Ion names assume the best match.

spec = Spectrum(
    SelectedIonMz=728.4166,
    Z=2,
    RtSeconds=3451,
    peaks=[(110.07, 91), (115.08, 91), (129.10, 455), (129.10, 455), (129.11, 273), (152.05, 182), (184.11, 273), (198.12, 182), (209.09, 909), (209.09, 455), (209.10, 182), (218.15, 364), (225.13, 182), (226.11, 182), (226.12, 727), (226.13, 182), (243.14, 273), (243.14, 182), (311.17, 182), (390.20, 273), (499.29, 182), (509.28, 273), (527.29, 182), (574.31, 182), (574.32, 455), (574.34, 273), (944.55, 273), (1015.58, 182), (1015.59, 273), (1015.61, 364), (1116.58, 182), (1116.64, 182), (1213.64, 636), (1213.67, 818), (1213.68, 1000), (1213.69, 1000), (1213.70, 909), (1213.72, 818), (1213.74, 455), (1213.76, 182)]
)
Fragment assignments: 218.15 is y2, 390.20 is y4, 574.32 is y6, 944.55 is y10, 1015.58 is y11, 1116.64 is y12, 1213.68 is y13, 243.14 is b2, 499.29 is y11-H2O²⁺, 225.13 is b2-H2O, 226.12 is b2-NH3
Top candidate: NKPTAGSIIALGDAK - 0.99
Matched intensity: 27%; Backbone bonds with an ion: 7 of 14; Protein: 20 kDa chaperonin, chloroplastic (CHLRE_08g358562v5, A0A2K3DG79); Protein's organism: Chlamydomonas reinhardtii; Residues whose order the peaks leave open: N1-K2, G6-I9, A10-L11, G12-D13, A14-K15

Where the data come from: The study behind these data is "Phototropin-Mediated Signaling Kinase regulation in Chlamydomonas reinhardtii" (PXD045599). Source organism: Chlamydomonas reinhardtii. Cell lysis, methanol-chloroform precipitation, trypsin digestion, C18 cleanup, Fe-IMAC phosphopeptide enrichment, nanoUPLC C18 separation, TripleTOF 5600, label-free. Proteins were subjected to digestion with trypsin. Note that the instrument was TripleTOF 5600.